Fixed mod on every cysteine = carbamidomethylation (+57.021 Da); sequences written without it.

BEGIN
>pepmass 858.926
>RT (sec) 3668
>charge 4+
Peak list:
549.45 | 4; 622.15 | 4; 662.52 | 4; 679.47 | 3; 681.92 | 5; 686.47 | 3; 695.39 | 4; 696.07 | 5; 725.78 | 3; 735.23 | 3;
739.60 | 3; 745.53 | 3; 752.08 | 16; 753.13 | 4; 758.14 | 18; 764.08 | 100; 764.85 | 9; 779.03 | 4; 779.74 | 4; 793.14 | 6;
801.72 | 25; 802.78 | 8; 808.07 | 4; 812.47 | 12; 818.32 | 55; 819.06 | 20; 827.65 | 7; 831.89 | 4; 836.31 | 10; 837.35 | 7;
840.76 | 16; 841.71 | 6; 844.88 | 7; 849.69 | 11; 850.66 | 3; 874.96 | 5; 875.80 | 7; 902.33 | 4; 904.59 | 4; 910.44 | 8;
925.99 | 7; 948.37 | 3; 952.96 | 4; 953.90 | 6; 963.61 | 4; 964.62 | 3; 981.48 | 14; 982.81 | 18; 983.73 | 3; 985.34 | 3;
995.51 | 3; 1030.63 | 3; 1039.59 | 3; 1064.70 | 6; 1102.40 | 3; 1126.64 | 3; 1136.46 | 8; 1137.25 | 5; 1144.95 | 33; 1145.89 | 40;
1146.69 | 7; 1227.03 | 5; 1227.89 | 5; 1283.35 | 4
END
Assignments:
* 1145.89 = y10
* 752.08 = y13^2+
* 801.72 = y14^2+
* 982.81 = y17^2+
* 764.08 = y20^3+
* 1227.03 = y21^2+
* 818.32 = y21^3+
* 1283.35 = y22^2+
* 981.48 = b8
* 1144.95 = b19^2+
* 840.76 = y8-H2O
* 758.14 = y20-H2O^3+
* 812.47 = y21-H2O^3+
* 963.61 = b8-H2O
* 1126.64 = b9-H2O
* 964.62 = b8-H2O isotope
* 1146.69 = y10 isotope
Possible sequences:
  IEESDMYLYPDLNTFVIFPWTAEKGKVAR | 99%
Formula: C160H238N36O46S
Theoretical neutral mass: 3431.7112 Da
Explained intensity: 60%
Residues whose order the peaks leave open: I1-Y7, P10-L12, N13-F15, I17-P19, W20-R29

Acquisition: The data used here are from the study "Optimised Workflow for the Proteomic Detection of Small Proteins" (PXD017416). Sample: Bacillus subtilis subsp. subtilis str. 168. The sample: strain: 168 trp+; material: cells (intracellular proteins); extract: Arg-C digest; method: LTQ Orbitrap Elite, CID. The data were collected using CID fragmentation. Fragment tolerance: 0.5 m/z.